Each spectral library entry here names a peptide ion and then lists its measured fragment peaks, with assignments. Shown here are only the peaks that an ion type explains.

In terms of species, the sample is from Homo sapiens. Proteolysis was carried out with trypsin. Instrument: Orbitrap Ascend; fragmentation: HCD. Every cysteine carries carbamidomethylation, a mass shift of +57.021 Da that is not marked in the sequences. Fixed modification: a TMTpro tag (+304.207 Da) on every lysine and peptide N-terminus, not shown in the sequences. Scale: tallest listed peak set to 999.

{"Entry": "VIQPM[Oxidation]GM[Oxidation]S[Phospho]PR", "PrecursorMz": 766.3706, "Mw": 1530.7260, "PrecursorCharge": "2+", "peak_list": [[175.119,177,"y1"],[255.145,42,"y2-NH3"],[272.171,999,"y2"],[305.213,86,"intact tag"],[341.192,43,"y3-H3PO4"],[376.287,213,"a1"],[404.282,440,"b1"],[489.371,109,"a2"],[517.366,229,"b2"],[617.430,56,"a3"],[645.425,468,"b3"],[717.381,711,"precursor-H3PO4++"],[734.370,831,"precursor-CH4SO++"],[757.363,44,"precursor-H2O++"],[789.337,35,"y7-H3PO4"],[823.315,67,"y7-CH4SO"],[825.515,40,"b5-CH4SO"],[882.536,43,"b6-CH4SO"],[887.313,67,"y7"],[1064.458,53,"y9-CH4SO"],[1162.587,131,"b8-H3PO4"]]}
Conf.: very high, 99%

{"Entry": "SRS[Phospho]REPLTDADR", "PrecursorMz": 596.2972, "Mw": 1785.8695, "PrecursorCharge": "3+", "peak_list": [[158.092,20,"y1-NH3"],[175.119,277,"y1"],[227.102,13,"internal EP"],[274.677,11,"b2++"],[343.172,12,"y3-H2O"],[361.182,136,"y3"],[387.238,30,"b4-H3PO4++"],[451.760,26,"b5-H3PO4++"],[500.748,13,"b5++"],[536.772,25,"y9++"],[548.346,18,"b2"],[563.637,999,"precursor-H3PO4+++"],[571.283,40,"y10-H3PO4++"],[590.292,14,"precursor-H2O+++"],[590.622,21,"precursor-NH3+++"],[664.865,128,"b9-H3PO4++"],[713.853,16,"b9++"],[757.896,165,"b11-H3PO4++"],[787.393,89,"y7"],[806.884,15,"b11++"],[898.423,24,"y8-H2O"],[916.435,25,"y8"]]}
Conf.: high, 95%

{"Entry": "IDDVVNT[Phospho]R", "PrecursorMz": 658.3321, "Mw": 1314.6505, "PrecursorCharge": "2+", "peak_list": [[175.119,63,"y1"],[258.156,27,"y2-H3PO4"],[305.214,17,"intact tag"],[372.198,15,"y3-H3PO4"],[418.297,20,"b1"],[533.325,28,"b2"],[570.335,86,"y5-H3PO4"],[609.344,999,"precursor-H3PO4++"],[648.352,92,"b3"],[685.362,49,"y6-H3PO4"],[747.420,42,"b4"],[800.391,16,"y7-H3PO4"],[846.487,36,"b5"],[960.530,24,"b6"],[1043.571,22,"b7-H3PO4"]]}
Conf.: very high, 99%